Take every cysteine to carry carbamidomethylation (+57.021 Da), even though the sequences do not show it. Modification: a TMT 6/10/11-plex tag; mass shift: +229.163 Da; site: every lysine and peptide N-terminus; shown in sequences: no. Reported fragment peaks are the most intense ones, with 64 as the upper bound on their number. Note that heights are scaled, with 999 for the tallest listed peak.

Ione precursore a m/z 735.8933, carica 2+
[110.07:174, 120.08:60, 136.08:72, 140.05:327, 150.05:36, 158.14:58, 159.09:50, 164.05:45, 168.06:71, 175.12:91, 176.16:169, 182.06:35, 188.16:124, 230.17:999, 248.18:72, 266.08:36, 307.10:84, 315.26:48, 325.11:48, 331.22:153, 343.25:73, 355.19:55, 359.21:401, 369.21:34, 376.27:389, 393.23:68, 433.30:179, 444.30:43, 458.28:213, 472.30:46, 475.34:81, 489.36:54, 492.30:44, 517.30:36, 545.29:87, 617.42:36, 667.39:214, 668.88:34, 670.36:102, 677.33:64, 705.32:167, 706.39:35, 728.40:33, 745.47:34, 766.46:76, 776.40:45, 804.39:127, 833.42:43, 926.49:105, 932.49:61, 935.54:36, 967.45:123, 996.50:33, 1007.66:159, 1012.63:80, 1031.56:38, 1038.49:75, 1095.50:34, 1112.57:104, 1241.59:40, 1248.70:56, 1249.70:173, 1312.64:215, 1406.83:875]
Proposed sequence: EWCVYAGK (99%)
Modified residues: only the fixed ones | Error: -1.5 ppm | Bond coverage: 7 of 7 | Organism: Nematostella vectensis | Observed mass: 1469.772 Da | Order not shown by the fragments: none
Peak identities: 230.17 = tag ion | 359.21 = b(1) | 376.27 = y(1) | 667.39 = y(4) | 433.30 = y(2) | 705.32 = b(3) | 331.22 = a(1) | 804.39 = b(4) | 967.45 = b(5) | 926.49 = y(6) | 1112.57 = y(7) | 545.29 = b(2) | 766.46 = y(5) | 1038.49 = b(6) | 136.08 = imm. Y | 677.33 = a(3) | 159.09 = imm. W | 776.40 = a(4) | 517.30 = a(2) | 1095.50 = b(7)

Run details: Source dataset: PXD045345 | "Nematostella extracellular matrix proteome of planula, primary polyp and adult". Taxonomy: Nematostella vectensis. Experimental condition: material: decellularized mesoglea (extracellular matrix). Proteolysis: trypsin. The instrument used was Q Exactive.